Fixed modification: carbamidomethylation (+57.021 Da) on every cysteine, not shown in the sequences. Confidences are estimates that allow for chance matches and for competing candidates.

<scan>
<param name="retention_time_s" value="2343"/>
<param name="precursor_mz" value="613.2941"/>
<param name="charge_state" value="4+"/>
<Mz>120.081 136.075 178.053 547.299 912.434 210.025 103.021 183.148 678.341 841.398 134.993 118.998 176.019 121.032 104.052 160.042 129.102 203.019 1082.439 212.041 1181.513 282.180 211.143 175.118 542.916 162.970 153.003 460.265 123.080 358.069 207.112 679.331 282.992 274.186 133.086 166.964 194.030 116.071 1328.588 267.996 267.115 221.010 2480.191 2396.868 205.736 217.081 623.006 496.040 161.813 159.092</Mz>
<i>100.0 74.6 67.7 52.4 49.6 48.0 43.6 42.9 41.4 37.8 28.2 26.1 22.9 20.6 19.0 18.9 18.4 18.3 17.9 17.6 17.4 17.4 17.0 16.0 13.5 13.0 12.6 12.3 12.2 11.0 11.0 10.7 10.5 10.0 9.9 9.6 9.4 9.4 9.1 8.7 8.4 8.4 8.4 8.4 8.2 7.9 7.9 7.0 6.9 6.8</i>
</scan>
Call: LSCKDFDSEVFPIAYMSWVR
Confidence: 99%
Alternative assignments: none found
Modifications: only the fixed ones | Elemental formula: C112H164N26O32S2 | Mass error: +1.1 ppm | Matched intensity: 51% | Cleavages seen: 10 of 19 | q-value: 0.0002 | Source protein: Immunoglobulin heavy variable V15-2 (Ighv15-2, A0A0A6YX72) | Measured neutral mass: 2449.147 Da | Residues whose order the peaks leave open: L1-E9, P12-I13
Ion assignments: 104.05 (Imm-M), 120.08 (Imm-F), 136.08 (Imm-Y), 159.09 (Imm-W), 175.12 (y1), 183.15 (PI-28 internal), 211.14 (PI internal), 217.08 (SE internal), 274.19 (y2), 282.18 (PIA internal), 460.27 (y3), 547.30 (y4), 678.34 (y5), 841.40 (y6), 912.43 (y7), 1082.44 (b9), 1181.51 (b10), 1328.59 (b11)

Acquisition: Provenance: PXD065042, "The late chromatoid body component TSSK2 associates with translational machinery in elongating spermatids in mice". The sample was prepared from Mus musculus. Sample conditions: strain: C57BL/6; material: testis lysate; treatment: anti-TSSK2 immunoprecipitation; extract: co-immunoprecipitation on Protein G beads. Proteins were cut into peptides with trypsin. Spectra were acquired by HCD fragmentation; the instrument was Q Exactive HF.